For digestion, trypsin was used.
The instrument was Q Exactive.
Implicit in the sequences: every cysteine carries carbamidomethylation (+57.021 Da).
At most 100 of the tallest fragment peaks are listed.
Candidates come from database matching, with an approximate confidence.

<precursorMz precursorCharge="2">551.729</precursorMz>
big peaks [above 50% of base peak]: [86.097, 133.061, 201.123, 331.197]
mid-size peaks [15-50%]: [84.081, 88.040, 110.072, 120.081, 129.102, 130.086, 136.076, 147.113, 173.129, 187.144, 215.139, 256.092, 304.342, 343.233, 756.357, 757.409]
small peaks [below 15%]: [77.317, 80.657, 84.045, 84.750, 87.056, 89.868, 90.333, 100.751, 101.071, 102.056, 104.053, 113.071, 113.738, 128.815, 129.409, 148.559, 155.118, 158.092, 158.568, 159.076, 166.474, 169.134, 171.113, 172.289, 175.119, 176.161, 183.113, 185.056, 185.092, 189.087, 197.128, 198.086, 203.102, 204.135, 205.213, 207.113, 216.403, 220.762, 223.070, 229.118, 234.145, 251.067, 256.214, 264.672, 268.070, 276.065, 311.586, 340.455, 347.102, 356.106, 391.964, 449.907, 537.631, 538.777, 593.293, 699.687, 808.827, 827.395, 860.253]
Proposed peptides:
1. DCAYFDPSK - 0.99
Elemental formula: C48H67N11O17S
Explained intensity: 33%
Backbone bonds with an ion: 6 of 8
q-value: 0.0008
Neutral mass: 1101.443 Da
Residues the ladder does not order: D1-C2, F5-D6
Peak annotations: 331.20 is y3, 129.10 is y1-H2O, 147.11 is y1, 136.08 is imm(Y), 84.08 is imm(K-NH3), 130.09 is y1-NH3, 120.08 is imm(F), 88.04 is a1, 756.36 is y6, 593.29 is y5, 827.40 is y7, 276.07 is b2, 347.10 is b3, 234.15 is y2